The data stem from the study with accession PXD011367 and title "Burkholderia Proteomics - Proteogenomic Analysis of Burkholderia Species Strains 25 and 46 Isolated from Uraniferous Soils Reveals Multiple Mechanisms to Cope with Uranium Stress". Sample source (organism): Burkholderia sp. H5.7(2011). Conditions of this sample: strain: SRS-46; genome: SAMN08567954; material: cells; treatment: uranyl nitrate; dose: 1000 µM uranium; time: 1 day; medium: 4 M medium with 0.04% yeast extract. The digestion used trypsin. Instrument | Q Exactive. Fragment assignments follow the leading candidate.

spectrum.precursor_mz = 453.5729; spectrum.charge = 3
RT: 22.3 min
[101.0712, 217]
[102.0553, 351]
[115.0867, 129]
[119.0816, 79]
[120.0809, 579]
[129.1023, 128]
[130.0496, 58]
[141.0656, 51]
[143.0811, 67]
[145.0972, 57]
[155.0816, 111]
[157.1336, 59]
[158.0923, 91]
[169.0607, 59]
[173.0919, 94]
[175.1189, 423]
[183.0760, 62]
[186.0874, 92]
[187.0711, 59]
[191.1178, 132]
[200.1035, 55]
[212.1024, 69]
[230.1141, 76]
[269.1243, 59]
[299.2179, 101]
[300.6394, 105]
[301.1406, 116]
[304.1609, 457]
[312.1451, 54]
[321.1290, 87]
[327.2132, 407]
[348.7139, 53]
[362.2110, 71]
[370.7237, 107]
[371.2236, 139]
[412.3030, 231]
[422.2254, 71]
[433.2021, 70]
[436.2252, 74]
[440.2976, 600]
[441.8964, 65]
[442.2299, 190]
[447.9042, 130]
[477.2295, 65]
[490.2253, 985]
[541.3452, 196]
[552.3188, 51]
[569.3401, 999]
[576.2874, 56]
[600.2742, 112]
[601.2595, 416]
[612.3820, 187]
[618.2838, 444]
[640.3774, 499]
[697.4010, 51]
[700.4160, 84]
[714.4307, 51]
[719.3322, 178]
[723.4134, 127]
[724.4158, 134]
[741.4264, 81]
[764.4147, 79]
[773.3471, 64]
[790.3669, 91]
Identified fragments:
175.1189 y1
304.1609 y2
433.2021 y3
490.2253 y4
618.2838 y5
719.3322 y6
790.3669 y7
327.2132 b3
440.2976 b4
569.3401 b5
640.3774 b6
741.4264 b7
158.0923 y1-17
600.2742 y5-18
601.2595 y5-17
300.6394 y5-18^2
773.3471 y7-17
552.3188 b5-17
723.4134 b7-18
362.2110 b7-18^2
299.2179 a3
412.3030 a4
541.3452 a5
612.3820 a6
145.0972 internal-AT-28
155.0816 internal-AT-18
169.0607 internal-GE-18
173.0919 internal-AT
186.0874 internal-QG
187.0711 internal-GE
212.1024 internal-TQ-18
230.1141 internal-TQ
101.0712 Imm-Q
102.0553 Imm-E
Possible identities:
1. RAVIEATQGEER (confidence 0.99)
Molecular formula: C55H95N19O21
Error: +1.4 ppm
Cleavages seen: 9 of 11
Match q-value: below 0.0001
Measured neutral mass: 1357.697 Da
Stretches of unproven order: R1-V3